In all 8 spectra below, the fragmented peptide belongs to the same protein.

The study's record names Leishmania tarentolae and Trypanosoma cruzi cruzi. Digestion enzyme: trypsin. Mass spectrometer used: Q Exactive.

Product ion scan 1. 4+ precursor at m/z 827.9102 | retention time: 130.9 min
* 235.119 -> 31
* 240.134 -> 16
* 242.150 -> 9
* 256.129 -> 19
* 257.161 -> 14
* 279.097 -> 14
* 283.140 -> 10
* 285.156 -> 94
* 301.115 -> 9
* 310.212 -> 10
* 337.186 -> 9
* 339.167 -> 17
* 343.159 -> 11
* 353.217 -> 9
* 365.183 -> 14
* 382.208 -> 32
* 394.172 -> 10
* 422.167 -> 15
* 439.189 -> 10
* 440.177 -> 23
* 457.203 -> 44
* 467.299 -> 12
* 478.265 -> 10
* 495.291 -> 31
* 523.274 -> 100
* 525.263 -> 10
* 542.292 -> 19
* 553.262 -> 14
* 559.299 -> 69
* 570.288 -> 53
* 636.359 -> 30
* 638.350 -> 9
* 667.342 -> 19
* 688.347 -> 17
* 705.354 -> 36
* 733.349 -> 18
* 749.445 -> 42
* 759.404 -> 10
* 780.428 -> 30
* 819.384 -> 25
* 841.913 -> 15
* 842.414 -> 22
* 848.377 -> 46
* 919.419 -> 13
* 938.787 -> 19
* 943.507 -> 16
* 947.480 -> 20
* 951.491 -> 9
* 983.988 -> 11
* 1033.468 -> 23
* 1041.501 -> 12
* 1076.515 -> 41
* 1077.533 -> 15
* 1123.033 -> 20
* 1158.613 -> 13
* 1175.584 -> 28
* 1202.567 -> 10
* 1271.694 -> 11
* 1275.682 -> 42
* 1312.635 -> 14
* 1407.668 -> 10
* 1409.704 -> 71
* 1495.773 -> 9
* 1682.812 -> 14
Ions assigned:
559.299	y4
688.347	y5
819.384	y6
947.480	y7
1076.515	y8
1175.584	y9
1312.635	y10
1409.704	y11
705.354	y11²⁺
1682.812	y13
841.913	y13²⁺
983.988	y16²⁺
1041.501	y17²⁺
1123.033	y18²⁺
1407.668	y24²⁺
938.787	y24³⁺
285.156	b3
382.208	b4
495.291	b5
951.491	b10
365.183	b4-NH3
478.265	b5-NH3
257.161	a3
467.299	a5
235.119	int. PH
256.129	int. PGT
279.097	int. YD
301.115	int. DAN
310.212	int. VPI
343.159	int. PGTS
457.203	int. PGTSN
570.288	int. PGTSNI
842.414	y13²⁺ isotope
Suggested sequence: ANVPIPGTSNIYDANVSWPHVEKMEPWTR
How sure: very high

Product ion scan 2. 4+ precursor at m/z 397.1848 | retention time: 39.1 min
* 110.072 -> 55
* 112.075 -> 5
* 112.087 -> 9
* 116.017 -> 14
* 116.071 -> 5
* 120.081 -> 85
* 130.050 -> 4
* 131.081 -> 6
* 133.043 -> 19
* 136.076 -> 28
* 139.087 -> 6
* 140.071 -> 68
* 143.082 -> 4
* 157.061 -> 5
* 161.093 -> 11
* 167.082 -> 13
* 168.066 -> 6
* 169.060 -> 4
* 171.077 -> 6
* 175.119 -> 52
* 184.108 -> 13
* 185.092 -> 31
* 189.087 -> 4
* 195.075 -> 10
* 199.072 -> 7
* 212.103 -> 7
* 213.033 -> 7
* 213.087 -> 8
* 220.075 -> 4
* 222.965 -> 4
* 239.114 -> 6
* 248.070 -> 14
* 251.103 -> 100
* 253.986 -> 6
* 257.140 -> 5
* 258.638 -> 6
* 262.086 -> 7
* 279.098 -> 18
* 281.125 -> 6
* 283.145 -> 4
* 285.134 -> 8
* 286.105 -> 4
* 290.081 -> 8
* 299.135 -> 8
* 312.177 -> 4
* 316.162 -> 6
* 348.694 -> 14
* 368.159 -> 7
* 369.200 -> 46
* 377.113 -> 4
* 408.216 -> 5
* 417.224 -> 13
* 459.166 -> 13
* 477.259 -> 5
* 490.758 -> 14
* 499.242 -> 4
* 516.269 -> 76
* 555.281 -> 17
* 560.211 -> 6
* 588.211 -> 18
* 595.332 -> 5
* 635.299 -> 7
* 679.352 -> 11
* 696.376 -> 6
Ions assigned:
175.119	y1
595.332	y4
696.376	y5
348.694	y5²⁺
417.224	y6²⁺
490.758	y7²⁺
555.281	y8²⁺
635.299	y9²⁺
477.259	y3-NH3
679.352	y5-NH3
408.216	y6-H2O²⁺
212.103	b2-H2O
213.087	b2-NH3
299.135	b3-H2O
459.166	b4-H2O
588.211	b5-H2O
377.113	int. SC[Carbamidomethyl]E
110.072	Imm-H
112.087	Imm-R-NH3
120.081	Imm-F
133.043	Imm-C(cam)
136.076	Imm-Y
Suggested sequence: QTSC[Carbamidomethyl]EFHTTYRR
How sure: very high

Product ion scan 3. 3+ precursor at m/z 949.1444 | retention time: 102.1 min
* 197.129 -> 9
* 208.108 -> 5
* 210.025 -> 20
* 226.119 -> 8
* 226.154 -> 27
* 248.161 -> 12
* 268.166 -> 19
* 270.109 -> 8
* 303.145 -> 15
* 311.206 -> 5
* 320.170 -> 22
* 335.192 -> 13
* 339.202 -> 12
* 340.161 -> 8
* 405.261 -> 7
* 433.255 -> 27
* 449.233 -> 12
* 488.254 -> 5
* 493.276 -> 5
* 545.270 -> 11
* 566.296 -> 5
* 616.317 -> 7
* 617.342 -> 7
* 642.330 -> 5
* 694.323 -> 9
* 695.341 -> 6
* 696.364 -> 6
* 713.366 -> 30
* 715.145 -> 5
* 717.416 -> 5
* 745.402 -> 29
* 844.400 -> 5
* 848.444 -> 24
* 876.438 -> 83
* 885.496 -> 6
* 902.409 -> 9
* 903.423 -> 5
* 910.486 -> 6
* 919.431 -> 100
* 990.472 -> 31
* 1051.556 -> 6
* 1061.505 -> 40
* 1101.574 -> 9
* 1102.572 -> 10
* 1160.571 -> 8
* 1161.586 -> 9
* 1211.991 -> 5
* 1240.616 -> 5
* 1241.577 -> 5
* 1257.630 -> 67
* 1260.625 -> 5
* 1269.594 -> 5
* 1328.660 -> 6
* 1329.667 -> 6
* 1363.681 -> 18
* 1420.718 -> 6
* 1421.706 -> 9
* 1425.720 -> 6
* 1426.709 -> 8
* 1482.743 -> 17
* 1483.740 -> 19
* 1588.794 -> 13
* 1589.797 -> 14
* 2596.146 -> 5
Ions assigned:
248.161	y2
335.192	y3
449.233	y4
694.323	y6
919.431	y8
990.472	y9
1061.505	y10
1160.571	y11
1257.630	y12
1328.660	y13
1425.720	y14
713.366	y14²⁺
1482.743	y15
320.170	b2
433.255	b3
617.342	b5
745.402	b6
876.438	b7
1101.574	b9
1363.681	b11
1420.718	b12
1588.794	b14
902.409	y8-NH3
1240.616	y12-NH3
303.145	b2-NH3
616.317	b10-NH3²⁺
405.261	a3
848.444	a7
197.129	int. PV
226.119	int. PQ
226.154	int. PK
268.166	int. APV
270.109	int. DGP
339.202	int. APVA
340.161	int. PQN
488.254	int. PKFD
545.270	int. PKFDG
642.330	int. PKFDGP
1102.572	b9 isotope
1329.667	y13 isotope
1483.740	y15 isotope
1589.797	b14 isotope
Suggested sequence: YRIPSQMPKFDGPAPVAAPQNMNSTK
How sure: very high

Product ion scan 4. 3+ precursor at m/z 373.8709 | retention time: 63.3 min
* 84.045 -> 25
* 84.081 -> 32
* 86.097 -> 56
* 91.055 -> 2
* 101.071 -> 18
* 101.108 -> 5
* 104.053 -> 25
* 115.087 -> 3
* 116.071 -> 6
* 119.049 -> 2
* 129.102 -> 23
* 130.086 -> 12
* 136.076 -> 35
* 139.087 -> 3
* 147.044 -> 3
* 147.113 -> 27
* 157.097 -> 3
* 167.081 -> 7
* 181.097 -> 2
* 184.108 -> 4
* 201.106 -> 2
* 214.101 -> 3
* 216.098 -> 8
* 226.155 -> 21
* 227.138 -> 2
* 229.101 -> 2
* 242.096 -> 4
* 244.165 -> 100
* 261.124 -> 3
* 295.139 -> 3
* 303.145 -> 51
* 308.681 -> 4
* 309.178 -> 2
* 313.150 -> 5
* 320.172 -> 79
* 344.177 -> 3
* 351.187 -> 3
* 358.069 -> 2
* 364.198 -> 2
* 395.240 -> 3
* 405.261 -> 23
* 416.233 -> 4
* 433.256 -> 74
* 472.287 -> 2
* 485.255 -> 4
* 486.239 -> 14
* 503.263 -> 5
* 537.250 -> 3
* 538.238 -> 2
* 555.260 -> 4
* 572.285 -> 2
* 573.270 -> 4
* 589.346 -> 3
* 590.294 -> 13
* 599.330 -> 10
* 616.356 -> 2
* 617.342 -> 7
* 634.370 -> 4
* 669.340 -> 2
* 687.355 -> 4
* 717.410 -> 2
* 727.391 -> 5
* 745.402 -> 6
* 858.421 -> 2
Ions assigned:
147.113	y1
244.165	y2
503.263	y4
590.294	y5
687.355	y6
344.177	y6²⁺
320.172	b2
433.256	b3
617.342	b5
309.178	b5²⁺
745.402	b6
129.102	y1-H2O
130.086	y1-NH3
226.155	y2-H2O
227.138	y2-NH3
485.255	y4-H2O
486.239	y4-NH3
572.285	y5-H2O
573.270	y5-NH3
669.340	y6-H2O
303.145	b2-NH3
416.233	b3-NH3
599.330	b5-H2O
727.391	b6-H2O
364.198	b6-H2O²⁺
858.421	b7-H2O
405.261	a3
589.346	a5
201.106	int. MP-CO
216.098	int. SQ
229.101	int. MP
295.139	int. PSQ-H2O
313.150	int. PSQ
84.045	Imm-Q-NH3
84.081	Imm-K-NH3
86.097	Imm-L/I
101.071	Imm-Q
101.108	Imm-K
104.053	Imm-M
136.076	Imm-Y
Suggested sequence: YRIPSQMPK
How sure: very high

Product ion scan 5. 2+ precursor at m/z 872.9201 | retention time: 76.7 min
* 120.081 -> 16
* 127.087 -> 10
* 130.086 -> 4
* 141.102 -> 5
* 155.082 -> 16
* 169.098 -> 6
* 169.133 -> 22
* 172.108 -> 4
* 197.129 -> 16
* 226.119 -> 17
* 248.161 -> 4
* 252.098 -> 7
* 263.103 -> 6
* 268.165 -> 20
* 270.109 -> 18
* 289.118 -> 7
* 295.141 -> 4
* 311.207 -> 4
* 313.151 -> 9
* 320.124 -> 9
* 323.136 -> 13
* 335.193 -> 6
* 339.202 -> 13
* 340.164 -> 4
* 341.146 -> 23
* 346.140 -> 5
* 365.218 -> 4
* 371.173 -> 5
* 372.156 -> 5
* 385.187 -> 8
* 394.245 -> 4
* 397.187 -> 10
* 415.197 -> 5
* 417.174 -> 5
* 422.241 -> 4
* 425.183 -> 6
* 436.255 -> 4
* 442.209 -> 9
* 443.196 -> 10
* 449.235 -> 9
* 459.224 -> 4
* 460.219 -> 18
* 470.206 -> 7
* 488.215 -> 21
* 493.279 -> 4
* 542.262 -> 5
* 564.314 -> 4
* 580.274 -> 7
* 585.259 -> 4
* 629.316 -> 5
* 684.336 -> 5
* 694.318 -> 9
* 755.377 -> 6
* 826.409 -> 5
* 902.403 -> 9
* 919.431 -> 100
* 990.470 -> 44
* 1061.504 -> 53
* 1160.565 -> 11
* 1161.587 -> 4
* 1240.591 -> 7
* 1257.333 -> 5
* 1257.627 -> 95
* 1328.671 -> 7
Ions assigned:
248.161	y2
335.193	y3
449.235	y4
580.274	y5
694.318	y6
919.431	y8
460.219	y8²⁺
990.470	y9
1061.504	y10
1160.565	y11
1257.627	y12
629.316	y12²⁺
1328.671	y13
263.103	b2
320.124	b3
417.174	b4
488.215	b5
684.336	b7
755.377	b8
826.409	b9
130.086	y1-NH3
902.403	y8-NH3
1240.591	y12-NH3
470.206	b5-H2O
127.087	int. GP-CO
141.102	int. PA-CO
155.082	int. GP
169.098	int. PA
169.133	int. PV-CO
197.129	int. PV
226.119	int. PQ
268.165	int. APV
270.109	int. DGP
339.202	int. APVA
340.164	int. PQN
341.146	int. DGPA
365.218	int. PAPV
436.255	int. PAPVA
564.314	int. PVAAPQ
120.081	Imm-F
Suggested sequence: FDGPAPVAAPQNMNSTK
How sure: very high

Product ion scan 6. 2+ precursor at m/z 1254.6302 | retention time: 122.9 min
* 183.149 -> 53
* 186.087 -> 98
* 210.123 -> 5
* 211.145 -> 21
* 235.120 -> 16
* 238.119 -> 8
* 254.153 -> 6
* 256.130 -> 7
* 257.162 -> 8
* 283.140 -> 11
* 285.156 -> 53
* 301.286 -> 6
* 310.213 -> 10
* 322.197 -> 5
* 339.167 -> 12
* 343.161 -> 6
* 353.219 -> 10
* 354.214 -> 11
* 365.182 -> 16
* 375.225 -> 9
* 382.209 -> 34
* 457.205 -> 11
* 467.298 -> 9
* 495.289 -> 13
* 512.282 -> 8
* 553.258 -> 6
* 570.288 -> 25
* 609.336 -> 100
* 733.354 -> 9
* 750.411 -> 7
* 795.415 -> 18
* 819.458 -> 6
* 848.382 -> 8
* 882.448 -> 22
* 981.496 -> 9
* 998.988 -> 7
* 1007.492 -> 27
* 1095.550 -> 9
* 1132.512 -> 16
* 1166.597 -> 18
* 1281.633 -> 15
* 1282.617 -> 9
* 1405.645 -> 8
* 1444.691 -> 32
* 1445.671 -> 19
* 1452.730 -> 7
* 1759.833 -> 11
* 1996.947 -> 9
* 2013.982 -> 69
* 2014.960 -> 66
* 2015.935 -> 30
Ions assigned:
375.225	y3
512.282	y4
609.336	y5
795.415	y6
882.448	y7
1095.550	y9
1166.597	y10
1281.633	y11
1444.691	y12
2013.982	y18
1007.492	y18²⁺
186.087	b2
285.156	b3
382.209	b4
495.289	b5
750.411	b8
1996.947	b19
998.988	y18-NH3²⁺
365.182	b4-NH3
257.162	a3
354.214	a4
467.298	a5
183.149	int. PI-CO
211.145	int. PI
235.120	int. PH
238.119	int. PGT-H2O
256.130	int. PGT
310.213	int. VPI
343.161	int. PGTS
457.205	int. PGTSN
570.288	int. PGTSNI
Suggested sequence: ANVPIPGTSNIYDANVSWPHVEK
How sure: very high

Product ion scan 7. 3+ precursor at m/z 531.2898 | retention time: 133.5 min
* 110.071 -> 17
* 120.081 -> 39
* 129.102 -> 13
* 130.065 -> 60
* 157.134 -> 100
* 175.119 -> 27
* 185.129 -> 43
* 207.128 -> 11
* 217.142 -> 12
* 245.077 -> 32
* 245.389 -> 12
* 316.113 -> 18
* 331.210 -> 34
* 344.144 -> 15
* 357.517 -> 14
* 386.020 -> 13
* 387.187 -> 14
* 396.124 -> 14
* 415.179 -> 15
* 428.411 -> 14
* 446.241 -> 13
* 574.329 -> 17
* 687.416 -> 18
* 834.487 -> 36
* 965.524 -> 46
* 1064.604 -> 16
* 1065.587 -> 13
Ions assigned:
175.119	y1
331.210	y3
446.241	y4
574.329	y5
687.416	y6
834.487	y7
965.524	y8
1064.604	y9
185.129	b2
157.134	a2
245.077	int. ED
316.113	int. AED
344.144	int. EDV
120.081	Imm-F
Suggested sequence: LAEDVVMFLKDVGR
How sure: very high

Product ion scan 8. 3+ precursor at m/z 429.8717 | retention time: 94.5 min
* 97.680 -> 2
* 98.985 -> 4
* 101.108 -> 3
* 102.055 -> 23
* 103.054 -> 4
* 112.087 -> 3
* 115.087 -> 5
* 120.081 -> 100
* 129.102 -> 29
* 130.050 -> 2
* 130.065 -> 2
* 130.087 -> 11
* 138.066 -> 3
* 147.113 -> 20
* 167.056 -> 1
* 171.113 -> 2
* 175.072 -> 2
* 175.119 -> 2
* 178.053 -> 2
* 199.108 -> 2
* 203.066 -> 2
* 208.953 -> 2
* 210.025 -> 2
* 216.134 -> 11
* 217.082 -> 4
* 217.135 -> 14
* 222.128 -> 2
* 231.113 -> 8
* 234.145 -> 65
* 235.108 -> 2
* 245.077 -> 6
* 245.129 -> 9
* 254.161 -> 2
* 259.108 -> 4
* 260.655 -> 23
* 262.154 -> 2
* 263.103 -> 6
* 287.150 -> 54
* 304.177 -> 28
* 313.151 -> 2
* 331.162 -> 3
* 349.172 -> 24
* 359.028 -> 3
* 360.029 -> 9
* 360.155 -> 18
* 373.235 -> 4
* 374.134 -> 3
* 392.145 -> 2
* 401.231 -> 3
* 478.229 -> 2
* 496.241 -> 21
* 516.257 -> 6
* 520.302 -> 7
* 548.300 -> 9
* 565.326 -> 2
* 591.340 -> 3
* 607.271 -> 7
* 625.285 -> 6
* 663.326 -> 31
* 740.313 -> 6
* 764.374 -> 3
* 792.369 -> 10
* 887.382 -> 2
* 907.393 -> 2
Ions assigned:
147.113	y1
234.145	y2
349.172	y3
496.241	y4
625.285	y5
740.313	y6
887.382	y7
304.177	b2
401.231	b3
548.300	b4
663.326	b5
792.369	b6
129.102	y1-H2O
130.087	y1-NH3
216.134	y2-H2O
331.162	y3-H2O
478.229	y4-H2O
607.271	y5-H2O
287.150	b2-NH3
373.235	a3
520.302	a4
764.374	a6
175.072	int. DS-CO
203.066	int. DS
217.082	int. DE-CO
217.135	int. PF-CO
235.108	int. FD-CO
245.077	int. DE
245.129	int. PF
254.161	int. RP
263.103	int. FD
360.155	int. PFD
374.134	int. FDE-H2O
392.145	int. FDE
516.257	int. RPFD
101.108	Imm-K
102.055	Imm-E
112.087	Imm-R-NH3
120.081	Imm-F
Suggested sequence: FRPFDEFDSK
How sure: very high

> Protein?
Uncharacterized protein (LtaPh_3300100, A0A640KW45, Leishmania tarentolae).

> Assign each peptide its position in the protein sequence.
YRIPSQMPK (14-22), YRIPSQMPKFDGPAPVAAPQNMNSTK (14-39), FDGPAPVAAPQNMNSTK (23-39), FRPFDEFDSK (100-109), LAEDVVMFLKDVGR (259-272), ANVPIPGTSNIYDANVSWPHVEK (344-366), ANVPIPGTSNIYDANVSWPHVEKMEPWTR (344-372), QTSCEFHTTYRR (429-440).

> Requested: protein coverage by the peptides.
91 of 505 residues; coverage 18%.